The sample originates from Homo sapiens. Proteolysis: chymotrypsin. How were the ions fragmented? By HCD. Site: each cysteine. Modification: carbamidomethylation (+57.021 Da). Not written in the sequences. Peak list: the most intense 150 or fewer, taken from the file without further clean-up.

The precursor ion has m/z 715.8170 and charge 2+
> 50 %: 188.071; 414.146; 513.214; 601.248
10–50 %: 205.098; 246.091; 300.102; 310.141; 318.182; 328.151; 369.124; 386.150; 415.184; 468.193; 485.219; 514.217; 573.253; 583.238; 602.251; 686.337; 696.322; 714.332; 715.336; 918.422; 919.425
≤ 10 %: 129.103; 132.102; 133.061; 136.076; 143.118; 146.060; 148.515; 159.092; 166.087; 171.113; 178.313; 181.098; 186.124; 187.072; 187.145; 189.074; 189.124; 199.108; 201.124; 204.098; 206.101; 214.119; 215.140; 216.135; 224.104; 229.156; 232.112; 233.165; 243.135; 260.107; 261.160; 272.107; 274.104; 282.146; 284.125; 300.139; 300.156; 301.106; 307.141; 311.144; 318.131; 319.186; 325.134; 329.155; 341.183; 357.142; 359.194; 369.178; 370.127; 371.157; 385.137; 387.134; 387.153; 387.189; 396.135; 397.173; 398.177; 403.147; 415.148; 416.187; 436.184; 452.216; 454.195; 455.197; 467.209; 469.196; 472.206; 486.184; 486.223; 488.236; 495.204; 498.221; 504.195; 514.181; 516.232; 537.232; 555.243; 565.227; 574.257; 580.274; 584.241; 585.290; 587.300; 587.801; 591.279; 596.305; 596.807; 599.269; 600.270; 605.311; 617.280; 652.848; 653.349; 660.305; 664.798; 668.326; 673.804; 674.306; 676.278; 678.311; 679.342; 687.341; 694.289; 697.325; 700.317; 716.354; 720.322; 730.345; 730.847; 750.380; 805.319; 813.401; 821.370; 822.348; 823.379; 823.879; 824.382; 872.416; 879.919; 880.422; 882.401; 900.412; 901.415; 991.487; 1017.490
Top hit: (-17.03)-QGMNVPTESGELW
Estimated probability: 99%
Next best: none in contention
Mods: cyclisation to pyroglutamate on the N-terminus; Formula: C62H91N15O22S; Monoisotopic mass: 1429.6184 Da; Mass error: +0.7 ppm; Explained intensity: 56%; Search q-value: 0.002; Protein: Pepsin A-5 (PGA5, P0DJD9); Organism: Homo sapiens
Fragment ions:
* 205.098 = y1
* 318.182 = y2
* 591.279 = y5
* 720.322 = y6
* 821.370 = y7
* 918.422 = y8
* 1017.490 = y9
* 300.102 = b3
* 414.146 = b4
* 513.214 = b5
* 900.412 = y8-H2O
* 396.135 = b4-H2O
* 495.204 = b5-H2O
* 694.289 = b7-NH3
* 822.348 = b8-H2O
* 272.107 = a3
* 386.150 = a4
* 485.219 = a5
* 274.104 = int ESG
* 282.146 = int GEL-H2O
* 300.156 = int GEL
* 310.141 = int PTE-H2O
* 318.131 = int TES
* 328.151 = int PTE
* 387.189 = int SGEL
* 403.147 = int ESGE
* 415.184 = int PTES
* 472.206 = int PTESG
* 601.248 = int PTESGE
* 159.092 = W immonium
* 206.101 = y1 M+1
* 301.106 = b3 M+1
* 311.144 = int PTE-H2O M+1
* 319.186 = y2 M+1
* 329.155 = int PTE M+1
* 387.153 = a4 M+1
* 415.148 = b4 M+1
* 416.187 = int PTES M+1
* 486.223 = a5 M+1
* 514.217 = b5 M+1
* 602.251 = int PTESGE M+1
* 901.415 = y8-H2O M+1
* 919.425 = y8 M+1